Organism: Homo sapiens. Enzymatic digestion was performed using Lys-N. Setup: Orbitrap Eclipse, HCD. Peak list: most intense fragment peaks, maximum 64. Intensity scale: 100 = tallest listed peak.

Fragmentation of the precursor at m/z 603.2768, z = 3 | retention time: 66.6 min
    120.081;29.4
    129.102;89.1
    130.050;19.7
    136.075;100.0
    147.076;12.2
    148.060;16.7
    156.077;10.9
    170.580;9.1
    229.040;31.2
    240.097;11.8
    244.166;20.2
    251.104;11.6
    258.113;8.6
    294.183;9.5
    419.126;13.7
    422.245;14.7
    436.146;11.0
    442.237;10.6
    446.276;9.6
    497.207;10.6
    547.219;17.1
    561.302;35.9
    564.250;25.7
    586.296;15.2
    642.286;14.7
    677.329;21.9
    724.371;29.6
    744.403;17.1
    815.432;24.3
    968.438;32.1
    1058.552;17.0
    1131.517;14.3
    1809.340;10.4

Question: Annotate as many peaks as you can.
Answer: y1+ 148.060, y3+ 436.146, y4+ 564.250, y5+ 677.329, b4+ 446.276, b5+ 561.302, b6+ 724.371, b8+ 968.438, b9+ 1131.517, y1-H2O+ 130.050, y2-H2O+ 258.113, y3-NH3+ 419.126, y4-NH3+ 547.219, int FADY 497.207, immonium F 120.081, immonium Y 136.075

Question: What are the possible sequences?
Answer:
- KVFADYEDYIKC(+57.02)QE | secure

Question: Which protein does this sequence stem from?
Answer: Glycogen phosphorylase, muscle form (PYGM, P11217), residues 773 to 786.

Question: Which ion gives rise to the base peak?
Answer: The ion at m/z 136.075 is immonium Y, corresponding to the immonium ion of tyrosine.

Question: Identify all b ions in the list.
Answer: b4, b5, b6, b8 and b9.

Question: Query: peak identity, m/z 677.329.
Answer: Ion: y5+. m/z: 677.329. Corresponds to the last 5 residues (IKCQE), charge 1+.